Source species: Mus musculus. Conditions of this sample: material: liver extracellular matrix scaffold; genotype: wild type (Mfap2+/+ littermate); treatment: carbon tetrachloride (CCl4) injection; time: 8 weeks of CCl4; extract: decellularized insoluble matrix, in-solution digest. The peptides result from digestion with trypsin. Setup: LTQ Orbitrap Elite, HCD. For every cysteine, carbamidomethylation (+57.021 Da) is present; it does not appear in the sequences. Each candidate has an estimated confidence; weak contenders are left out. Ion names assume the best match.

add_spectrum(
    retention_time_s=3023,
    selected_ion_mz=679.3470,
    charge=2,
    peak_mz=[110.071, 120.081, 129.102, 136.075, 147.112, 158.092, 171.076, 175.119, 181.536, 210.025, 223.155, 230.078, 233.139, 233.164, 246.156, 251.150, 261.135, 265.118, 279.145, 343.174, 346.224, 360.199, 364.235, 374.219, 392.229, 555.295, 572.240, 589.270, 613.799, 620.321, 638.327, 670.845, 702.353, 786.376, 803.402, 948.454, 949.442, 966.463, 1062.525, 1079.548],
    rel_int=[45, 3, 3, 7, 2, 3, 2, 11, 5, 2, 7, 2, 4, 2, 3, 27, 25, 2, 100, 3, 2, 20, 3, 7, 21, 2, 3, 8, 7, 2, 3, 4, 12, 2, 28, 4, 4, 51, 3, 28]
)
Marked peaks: 175.119 = y1 +R, 246.156 = y2 +A, 360.199 = y3 +N, 589.270 = y5 +ND, 702.353 = y6 +L, 803.402 = y7 +T, 966.463 = y8 +Y, 1079.548 = y9 +L, 279.145 = b2 +(fo)-IH, 392.229 = b3 +L, 555.295 = b4 +Y, 158.092 = y1-17, 343.174 = y3-17, 572.240 = y5-17, 786.376 = y7-17, 948.454 = y8-18, 949.442 = y8-17, 1062.525 = y9-17, 261.135 = b2-18, 374.219 = b3-18, 638.327 = b5-18, 251.150 = a2, 364.235 = a3, 230.078 = internal ND, 265.118 = internal YT, 110.071 = imm(H), 136.075 = imm(Y)
Putative peptide: (fo)-IHLYTLNDNAR
Probability: 90%
Theoretical neutral mass: 1356.6786 Da | Error: +0.6 ppm | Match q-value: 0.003 | Source protein: Fibronectin (Fn1, P11276)